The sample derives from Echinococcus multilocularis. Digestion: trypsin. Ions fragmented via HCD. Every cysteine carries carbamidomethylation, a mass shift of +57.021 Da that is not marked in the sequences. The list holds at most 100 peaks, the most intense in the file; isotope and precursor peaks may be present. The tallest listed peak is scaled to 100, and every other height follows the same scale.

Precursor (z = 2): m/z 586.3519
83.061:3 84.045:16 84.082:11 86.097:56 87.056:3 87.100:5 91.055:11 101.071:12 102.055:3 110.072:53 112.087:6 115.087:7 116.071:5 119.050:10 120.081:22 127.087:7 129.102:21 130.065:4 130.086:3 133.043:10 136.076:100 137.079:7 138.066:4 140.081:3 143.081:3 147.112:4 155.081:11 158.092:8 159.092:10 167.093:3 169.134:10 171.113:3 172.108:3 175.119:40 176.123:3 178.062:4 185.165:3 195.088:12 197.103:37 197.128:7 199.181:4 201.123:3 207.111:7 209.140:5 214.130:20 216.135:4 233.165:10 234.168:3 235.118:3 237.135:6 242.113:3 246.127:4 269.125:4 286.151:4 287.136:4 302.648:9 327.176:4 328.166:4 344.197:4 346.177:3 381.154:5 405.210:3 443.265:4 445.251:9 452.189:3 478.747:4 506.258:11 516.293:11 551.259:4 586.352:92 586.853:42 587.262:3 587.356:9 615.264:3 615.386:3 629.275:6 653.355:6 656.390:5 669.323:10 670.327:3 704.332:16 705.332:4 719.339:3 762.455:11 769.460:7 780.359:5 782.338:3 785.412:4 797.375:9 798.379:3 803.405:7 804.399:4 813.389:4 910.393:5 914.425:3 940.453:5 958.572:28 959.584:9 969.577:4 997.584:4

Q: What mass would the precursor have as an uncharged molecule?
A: The neutral mass is 1170.689 Da, from (m/z − 1.00728) × 2.

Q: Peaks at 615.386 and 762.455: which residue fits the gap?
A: The difference is 147.069, which corresponds to phenylalanine (F), residue mass 147.068.

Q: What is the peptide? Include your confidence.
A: GRPVFVIVER (very strong, 99%)

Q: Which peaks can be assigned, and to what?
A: y1 at 175.119 | y5 at 615.386 | y6 at 762.455 | y8 at 958.572 | b2 at 214.130 | b6 at 656.390 | b9 at 997.584 | y1-NH3 at 158.092 | y2-H2O at 286.151 | y2-NH3 at 287.136 | b2-NH3 at 197.103 | precursor++ at 586.352 | int(PVF) at 344.197 | int(PVFV) at 443.265 | imm. E-H2O at 84.045 | imm. L/I at 86.097 | imm. E at 102.055 | imm. R-NH3 at 112.087 | imm. F at 120.081 | imm. L/I iso1 at 87.100 | y1 iso1 at 176.123 | precursor++ iso1 at 586.853 | precursor++ iso2 at 587.356 | y8 iso1 at 959.584
Probable second peptide in the scan: SKLETCLQQYTTER (3+, m/z 586.29): b2 at 216.135 | y3 at 405.210 | y4 at 506.258 | y5 at 669.323 | b6 at 719.339 | y6 at 797.375